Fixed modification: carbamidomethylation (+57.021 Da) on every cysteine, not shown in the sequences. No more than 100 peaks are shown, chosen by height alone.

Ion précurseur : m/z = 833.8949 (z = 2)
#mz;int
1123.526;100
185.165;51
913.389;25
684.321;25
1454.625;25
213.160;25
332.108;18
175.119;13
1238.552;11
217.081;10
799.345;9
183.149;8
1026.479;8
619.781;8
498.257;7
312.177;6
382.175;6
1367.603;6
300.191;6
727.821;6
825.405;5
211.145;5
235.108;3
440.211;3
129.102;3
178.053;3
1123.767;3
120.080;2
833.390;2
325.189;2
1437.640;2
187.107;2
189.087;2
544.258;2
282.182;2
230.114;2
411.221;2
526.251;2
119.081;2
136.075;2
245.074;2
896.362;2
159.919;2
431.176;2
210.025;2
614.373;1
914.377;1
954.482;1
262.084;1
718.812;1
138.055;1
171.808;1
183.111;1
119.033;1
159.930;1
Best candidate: LVSEDPINDGEWHR (prob. 99%)
Modified residues: none; Theoretical neutral mass: 1665.7747 Da; Explained intensity: 89%; Bond coverage: 11 of 13; From protein: Basement membrane-specific heparan sulfate proteoglycan core protein (HSPG2, P98160); Protein positions: 4282-4295; Protein's organism: Homo sapiens; Residues the ladder does not order: L1-V2, G10-E11
Explained peaks: 1123.526: y9 | 185.165: a2 | 913.389: y7 | 684.321: y5 | 1454.625: y12 | 213.160: b2 | 332.108: SED internal | 175.119: y1 | 1238.552: y10 | 217.081: SE internal | 799.345: y6 | 183.149: PI-CO internal | 1026.479: y8 | 619.781: y10^2 | 498.257: y3 | 312.177: y2 | 1367.603: y11 | 300.191: b3 | 727.821: y12^2 | 211.145: PI internal | 440.211: DPIN internal | 325.189: PIN internal | 187.107: VS internal | 189.087: SE-CO internal | 544.258: b5 | 282.182: b3-H2O | 411.221: b4-H2O | 526.251: b5-H2O | 896.362: y7-NH3 | 431.176: VSED internal | 718.812: y12-H2O^2

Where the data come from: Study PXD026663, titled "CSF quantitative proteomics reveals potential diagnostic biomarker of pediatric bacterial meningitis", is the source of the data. Species sampled: Homo sapiens. Sample conditions: material: cerebrospinal fluid. Proteolysis was carried out with trypsin. For these measurements the instrument was Q Exactive. Fragment peaks have been charge-reduced to 1+ wherever their charge could be determined.